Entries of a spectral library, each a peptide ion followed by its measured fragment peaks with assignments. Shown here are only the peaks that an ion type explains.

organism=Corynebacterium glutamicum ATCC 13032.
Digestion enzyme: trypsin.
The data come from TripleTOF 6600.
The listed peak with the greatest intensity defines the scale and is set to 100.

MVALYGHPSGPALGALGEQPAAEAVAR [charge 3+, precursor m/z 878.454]
784.432,100 <y8>
1098.556,40 <y11>
203.123,36 <a2>
687.381,21 <y7>
231.116,21 <b2>
175.120,16 <y1>
440.216,15 <int. PAAEA>
1211.630,15 <y12>
416.258,14 <y4>
302.155,13 <b3>
136.073,13 <immonium Y>
895.454,13 <y9-NH3>
912.482,13 <y9>
1081.515,11 <y11-NH3>
772.376,11 <b7>
343.163,11 <int. AAEA>
171.111,11 <int. VA>
1036.536,11 <b22-NH3 2+>
938.466,10 <b9-H2O>
104.053,10 <immonium M>
616.341,10 <y6>
744.382,8 <a7>
1294.683,8 <b13>
545.301,7 <y5>
767.397,7 <y8-NH3>
358.151,6 <int. YGH>
1041.516,6 <y10>
1013.495,6 <b10>
527.294,5 <y5-H2O>
Confidence: 99%

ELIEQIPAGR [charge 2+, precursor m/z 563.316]
400.229,100 <y4>
215.139,95 <a2>
770.410,58 <y7>
243.138,58 <b2>
641.372,43 <y6>
883.506,34 <y8>
175.120,34 <y1>
383.203,25 <y4-NH3>
513.310,20 <y5>
226.118,18 <int. PAG>
752.391,17 <y7-H2O>
624.342,14 <y6-NH3>
158.093,14 <y1-NH3>
286.152,13 <y3-NH3>
338.208,7 <b3-H2O>
Confidence: 99%